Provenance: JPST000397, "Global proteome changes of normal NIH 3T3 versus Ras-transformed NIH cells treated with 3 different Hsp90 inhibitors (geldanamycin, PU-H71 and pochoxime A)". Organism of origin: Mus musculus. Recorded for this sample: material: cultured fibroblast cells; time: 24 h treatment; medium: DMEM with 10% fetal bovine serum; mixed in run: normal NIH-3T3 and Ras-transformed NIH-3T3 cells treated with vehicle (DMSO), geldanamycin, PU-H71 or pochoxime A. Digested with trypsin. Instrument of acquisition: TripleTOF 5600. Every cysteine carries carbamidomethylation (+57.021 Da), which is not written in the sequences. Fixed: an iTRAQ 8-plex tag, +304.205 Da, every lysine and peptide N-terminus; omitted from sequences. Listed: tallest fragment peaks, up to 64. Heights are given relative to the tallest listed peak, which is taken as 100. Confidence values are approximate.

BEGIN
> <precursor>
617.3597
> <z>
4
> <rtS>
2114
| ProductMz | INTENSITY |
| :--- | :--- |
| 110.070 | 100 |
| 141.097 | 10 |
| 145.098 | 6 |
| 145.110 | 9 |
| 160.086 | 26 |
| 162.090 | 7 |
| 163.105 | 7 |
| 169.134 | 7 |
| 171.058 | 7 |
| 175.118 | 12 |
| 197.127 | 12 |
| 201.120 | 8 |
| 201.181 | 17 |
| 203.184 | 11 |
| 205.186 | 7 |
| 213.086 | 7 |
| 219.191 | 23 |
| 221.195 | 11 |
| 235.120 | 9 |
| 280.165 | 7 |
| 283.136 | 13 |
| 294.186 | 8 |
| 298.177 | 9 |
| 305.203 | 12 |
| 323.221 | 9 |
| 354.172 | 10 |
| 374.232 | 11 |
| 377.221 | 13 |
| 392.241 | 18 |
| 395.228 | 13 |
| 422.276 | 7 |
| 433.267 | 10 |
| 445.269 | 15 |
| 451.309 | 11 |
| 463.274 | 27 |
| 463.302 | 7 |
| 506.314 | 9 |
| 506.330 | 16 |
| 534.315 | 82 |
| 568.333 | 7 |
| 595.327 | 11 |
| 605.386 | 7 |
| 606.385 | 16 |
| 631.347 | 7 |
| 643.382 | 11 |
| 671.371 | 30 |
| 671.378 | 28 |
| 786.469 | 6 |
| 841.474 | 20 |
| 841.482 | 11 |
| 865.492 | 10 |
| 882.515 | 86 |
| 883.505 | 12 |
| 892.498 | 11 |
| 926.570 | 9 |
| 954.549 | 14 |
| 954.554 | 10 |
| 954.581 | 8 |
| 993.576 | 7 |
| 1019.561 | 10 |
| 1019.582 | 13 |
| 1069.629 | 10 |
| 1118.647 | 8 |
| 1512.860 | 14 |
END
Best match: SAAHIGLPPVTVHPGQALQLR 0.99
Modified residues: only the fixed ones | Calculated monoisotopic mass: 2465.4174 Da | Intensity explained: 54% | Protein: NHL repeat-containing protein 2 (Nhlrc2, Q8BZW8) | Location: 596-616 | Organism: Mus musculus | Stretches of unproven order: I5-G6, P8-T11, P14-L20
Peak assignments:
110.07  imm H
169.13  internal-PV-CO
175.12  y1
197.13  internal-PV
235.12  internal-HP
280.17  internal-PVT-H2O
298.18  internal-PVT
392.24  b1
395.23  internal-PPVT
445.27  b2-H2O
463.27  b2
506.33  a3
534.32  b3
643.38  a4
671.38  b4
841.48  b6
865.49  y8-NH3
882.52  y8
926.57  a7
954.55  b7
993.58  y19-H2O 2+
1019.58  y9
1118.65  y10
1512.86  y14